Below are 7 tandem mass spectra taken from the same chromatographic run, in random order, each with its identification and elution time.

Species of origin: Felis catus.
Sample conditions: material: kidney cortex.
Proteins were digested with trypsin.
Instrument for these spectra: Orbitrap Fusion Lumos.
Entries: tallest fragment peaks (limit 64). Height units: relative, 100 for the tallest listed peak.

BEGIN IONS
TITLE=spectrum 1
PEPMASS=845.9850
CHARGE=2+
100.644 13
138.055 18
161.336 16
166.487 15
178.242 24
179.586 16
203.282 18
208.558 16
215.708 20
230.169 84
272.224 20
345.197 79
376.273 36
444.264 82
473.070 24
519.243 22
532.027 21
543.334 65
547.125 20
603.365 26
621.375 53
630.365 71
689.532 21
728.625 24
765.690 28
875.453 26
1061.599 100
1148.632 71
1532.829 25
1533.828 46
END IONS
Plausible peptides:
- (tmt)-DVVSPTEISSAK(tmt) | high, 99%
Peak assignments: 230.169 tag ion; 345.197 b1; 376.273 y1; 444.264 b2; 543.334 b3; 603.365 y4-18; 621.375 y4; 630.365 b4; 1061.599 y8; 1148.632 y9
Elution time: 74.2 minutes

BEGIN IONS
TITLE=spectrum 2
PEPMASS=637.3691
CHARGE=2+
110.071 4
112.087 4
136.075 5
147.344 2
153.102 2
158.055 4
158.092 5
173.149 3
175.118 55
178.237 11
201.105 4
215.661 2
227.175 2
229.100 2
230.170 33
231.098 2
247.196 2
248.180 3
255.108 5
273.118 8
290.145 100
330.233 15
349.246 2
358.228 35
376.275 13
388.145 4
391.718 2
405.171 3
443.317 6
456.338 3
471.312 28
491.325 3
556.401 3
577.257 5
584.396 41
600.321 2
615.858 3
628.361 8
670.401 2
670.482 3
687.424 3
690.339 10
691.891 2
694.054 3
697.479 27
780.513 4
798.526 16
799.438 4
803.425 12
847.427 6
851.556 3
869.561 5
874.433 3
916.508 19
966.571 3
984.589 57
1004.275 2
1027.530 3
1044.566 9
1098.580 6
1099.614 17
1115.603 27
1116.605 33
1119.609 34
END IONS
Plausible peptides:
- (tmt)-QLLLTADDR | high, 99%
Peak assignments: 112.087 imm. R-17; 158.092 y1-17; 175.118 y1; 227.175 int. LL; 230.170 tag ion; 273.118 y2-17; 290.145 y2; 330.233 a1; 358.228 b1; 388.145 y3-17; 405.171 y3; 443.317 a2; 471.312 b2; 556.401 a3; 577.257 y5; 584.396 b3; 628.361 precursor-18(2+); 690.339 y6; 697.479 b4; 780.513 b5-18; 798.526 b5; 803.425 y7; 851.556 b6-18; 869.561 b6; 916.508 y8; 966.571 b7-18; 984.589 b7; 1099.614 b8
Elution time: 70.0 minutes

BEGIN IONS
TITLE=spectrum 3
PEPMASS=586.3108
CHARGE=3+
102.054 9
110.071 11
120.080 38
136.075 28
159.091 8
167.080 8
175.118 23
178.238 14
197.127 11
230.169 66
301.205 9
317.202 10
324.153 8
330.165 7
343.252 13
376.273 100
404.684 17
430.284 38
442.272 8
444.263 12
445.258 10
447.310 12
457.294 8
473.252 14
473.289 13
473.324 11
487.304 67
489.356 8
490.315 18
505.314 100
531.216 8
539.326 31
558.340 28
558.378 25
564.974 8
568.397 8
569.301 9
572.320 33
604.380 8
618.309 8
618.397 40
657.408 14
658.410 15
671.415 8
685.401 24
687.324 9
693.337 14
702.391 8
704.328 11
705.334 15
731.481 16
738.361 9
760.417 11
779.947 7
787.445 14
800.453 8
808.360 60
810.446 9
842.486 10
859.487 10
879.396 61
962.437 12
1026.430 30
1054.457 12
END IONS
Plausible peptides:
- (tmt)-SFNDDAM(ox)LIEK(tmt) | high, 99%
Peak assignments: 102.054 imm. E; 120.080 imm. F; 230.169 tag ion; 317.202 b1; 376.273 y1; 487.304 y2-18; 505.314 y2; 564.974 precursor-64(3+); 618.397 y3; 693.337 b4; 731.481 y4; 808.360 b5; 879.396 b6; 962.437 b7-64; 1026.430 b7
Elution time: 108.0 minutes

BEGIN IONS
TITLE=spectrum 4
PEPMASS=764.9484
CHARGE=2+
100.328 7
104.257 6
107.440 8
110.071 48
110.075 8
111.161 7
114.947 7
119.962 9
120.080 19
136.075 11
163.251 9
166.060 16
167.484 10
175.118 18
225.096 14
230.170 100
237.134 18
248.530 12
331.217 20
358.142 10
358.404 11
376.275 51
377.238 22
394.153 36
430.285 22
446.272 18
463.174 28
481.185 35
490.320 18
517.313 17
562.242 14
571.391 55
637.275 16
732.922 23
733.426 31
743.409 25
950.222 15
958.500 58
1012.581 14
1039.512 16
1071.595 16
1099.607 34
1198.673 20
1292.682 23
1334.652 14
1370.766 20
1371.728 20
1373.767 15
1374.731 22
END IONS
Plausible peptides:
- (tmt)-TVSPSAADLLVAR | high, 99%
Peak assignments: 175.118 y1; 230.170 tag ion; 331.217 b1; 430.285 b2; 517.313 b3; 571.391 y5; 958.500 b8; 1012.581 y10; 1071.595 b9; 1099.607 y11; 1198.673 y12
Elution time: 106.8 minutes

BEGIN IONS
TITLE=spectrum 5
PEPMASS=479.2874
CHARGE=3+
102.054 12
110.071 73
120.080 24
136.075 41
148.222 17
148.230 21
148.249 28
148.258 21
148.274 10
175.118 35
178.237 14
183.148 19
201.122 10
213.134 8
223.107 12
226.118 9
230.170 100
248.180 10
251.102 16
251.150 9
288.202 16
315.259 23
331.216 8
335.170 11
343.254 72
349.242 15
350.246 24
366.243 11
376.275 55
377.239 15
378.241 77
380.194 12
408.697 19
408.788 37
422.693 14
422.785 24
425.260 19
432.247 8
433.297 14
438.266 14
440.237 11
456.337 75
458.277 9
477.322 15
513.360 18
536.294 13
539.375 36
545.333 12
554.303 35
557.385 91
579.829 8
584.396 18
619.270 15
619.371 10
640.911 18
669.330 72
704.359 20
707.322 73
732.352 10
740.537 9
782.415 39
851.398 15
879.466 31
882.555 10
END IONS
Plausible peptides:
- (tmt)-IITPLDEHLR | high, 99%
Peak assignments: 102.054 imm. E; 110.071 imm. H; 175.118 y1; 213.134 y3(2+); 230.170 tag ion; 251.150 int. HL; 288.202 y2; 315.259 a1; 335.170 y5(2+); 343.254 b1; 380.194 int. EHL; 425.260 y3; 440.237 y7(2+); 456.337 b2; 536.294 y4-18; 539.375 b3-18; 554.303 y4; 557.385 b3; 669.330 y5; 782.415 y6; 879.466 y7; 882.555 b6
Elution time: 79.3 minutes

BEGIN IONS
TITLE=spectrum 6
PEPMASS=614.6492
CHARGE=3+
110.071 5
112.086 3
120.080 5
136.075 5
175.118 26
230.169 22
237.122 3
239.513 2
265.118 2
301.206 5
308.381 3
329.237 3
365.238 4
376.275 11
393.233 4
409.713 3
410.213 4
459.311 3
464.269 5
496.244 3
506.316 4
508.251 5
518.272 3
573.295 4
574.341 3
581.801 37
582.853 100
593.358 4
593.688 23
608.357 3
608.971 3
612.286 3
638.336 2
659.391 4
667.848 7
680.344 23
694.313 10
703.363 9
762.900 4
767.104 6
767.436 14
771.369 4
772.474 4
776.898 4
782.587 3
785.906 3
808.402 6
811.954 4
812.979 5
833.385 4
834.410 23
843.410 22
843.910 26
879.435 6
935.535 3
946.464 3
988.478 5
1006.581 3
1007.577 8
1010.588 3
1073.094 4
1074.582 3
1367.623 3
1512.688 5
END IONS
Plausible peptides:
- (tmt)-AYTDQAIRGEAFDR | high, 99%
Peak assignments: 112.086 imm. R-17; 120.080 imm. F; 136.075 imm. Y; 175.118 y1; 230.169 tag ion; 301.206 b1; 464.269 b2; 508.251 y4; 581.801 y10(2+); 608.971 precursor-17(3+); 667.848 b10(2+); 680.344 b4; 694.313 y6; 703.363 b11(2+); 771.369 y13(2+); 776.898 b12(2+); 808.402 b5; 833.385 y7-17; 834.410 b13(2+); 879.435 b6; 946.464 y8-17
Elution time: 44.6 minutes

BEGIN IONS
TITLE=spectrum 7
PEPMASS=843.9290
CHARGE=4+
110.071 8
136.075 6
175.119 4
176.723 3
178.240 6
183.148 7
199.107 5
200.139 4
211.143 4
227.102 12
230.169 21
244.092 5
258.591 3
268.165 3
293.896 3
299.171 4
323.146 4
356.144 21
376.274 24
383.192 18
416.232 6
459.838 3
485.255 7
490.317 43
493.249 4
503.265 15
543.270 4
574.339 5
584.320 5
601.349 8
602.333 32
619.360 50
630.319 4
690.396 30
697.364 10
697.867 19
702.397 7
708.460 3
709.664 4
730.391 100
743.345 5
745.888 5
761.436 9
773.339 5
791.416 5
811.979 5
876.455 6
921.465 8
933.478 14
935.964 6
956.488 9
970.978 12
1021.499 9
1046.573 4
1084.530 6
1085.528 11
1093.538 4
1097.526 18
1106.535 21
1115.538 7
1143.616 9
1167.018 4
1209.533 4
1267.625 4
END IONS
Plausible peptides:
- (tmt)-DASVQPEEISYVNAHATSTPLGDAAENK(tmt) | high, 99%
Peak assignments: 110.071 imm. H; 136.075 imm. Y; 183.148 int. PL-28; 199.107 int. TP; 211.143 int. PL; 227.102 int. PE; 230.169 tag ion; 244.092 int. EN; 268.165 int. PLG; 323.146 int. NAH; 356.144 int. PEE; 376.274 y1; 383.192 int. PLGD; 416.232 b2; 485.255 b3-18; 490.317 y2; 503.265 b3; 574.339 a4; 584.320 b4-18; 601.349 y3-18; 602.333 b4; 619.360 y3; 690.396 y4; 702.397 a5; 730.391 b5; 761.436 y5; 876.455 y6; 933.478 y7; 956.488 b7; 970.978 b16(2+); 1021.499 b17(2+); 1046.573 y8; 1085.528 b8; 1106.535 b19-18(2+); 1115.538 b19(2+); 1143.616 y9; 1267.625 b10-18
Elution time: 107.8 minutes